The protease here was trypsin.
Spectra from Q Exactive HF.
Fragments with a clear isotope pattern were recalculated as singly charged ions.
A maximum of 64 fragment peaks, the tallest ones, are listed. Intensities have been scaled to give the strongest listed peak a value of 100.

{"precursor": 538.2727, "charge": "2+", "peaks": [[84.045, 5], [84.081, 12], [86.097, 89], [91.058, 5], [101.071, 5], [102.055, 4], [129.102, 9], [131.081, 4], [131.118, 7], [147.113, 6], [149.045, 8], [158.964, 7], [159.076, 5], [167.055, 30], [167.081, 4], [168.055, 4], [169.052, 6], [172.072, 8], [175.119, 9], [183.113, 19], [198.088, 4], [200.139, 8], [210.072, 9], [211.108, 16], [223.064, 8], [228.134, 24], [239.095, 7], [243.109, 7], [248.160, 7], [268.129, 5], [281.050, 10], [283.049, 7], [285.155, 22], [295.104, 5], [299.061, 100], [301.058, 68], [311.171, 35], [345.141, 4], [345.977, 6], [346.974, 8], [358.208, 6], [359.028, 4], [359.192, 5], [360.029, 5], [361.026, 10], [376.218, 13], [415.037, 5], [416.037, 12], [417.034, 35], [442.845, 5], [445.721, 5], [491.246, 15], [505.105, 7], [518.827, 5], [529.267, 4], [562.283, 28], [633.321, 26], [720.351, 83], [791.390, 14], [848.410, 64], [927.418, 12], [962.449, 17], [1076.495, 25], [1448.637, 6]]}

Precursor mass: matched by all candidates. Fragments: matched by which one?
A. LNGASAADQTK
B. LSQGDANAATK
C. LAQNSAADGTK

It is A, LNGASAADQTK.

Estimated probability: 99%
Fragment matches:
m/z 84.045: immonium Q-17
m/z 84.081: immonium K-17
m/z 86.097: immonium L/I
m/z 101.071: immonium Q
m/z 129.102: y1-18
m/z 131.081: internal-AS-28
m/z 147.113: y1
m/z 159.076: internal-AS
m/z 172.072: internal-NG
m/z 200.139: a2
m/z 211.108: b2-17
m/z 228.134: b2
m/z 243.109: internal-NGA
m/z 248.160: y2
m/z 268.129: b3-17
m/z 285.155: b3
m/z 345.141: internal-DQT
m/z 358.208: y3-18
m/z 359.192: y3-17
m/z 376.218: y3
m/z 491.246: y4
m/z 529.267: p-18^2
m/z 562.283: y5
m/z 633.321: y6
m/z 720.351: y7
m/z 791.390: y8
m/z 848.410: y9
m/z 962.449: y10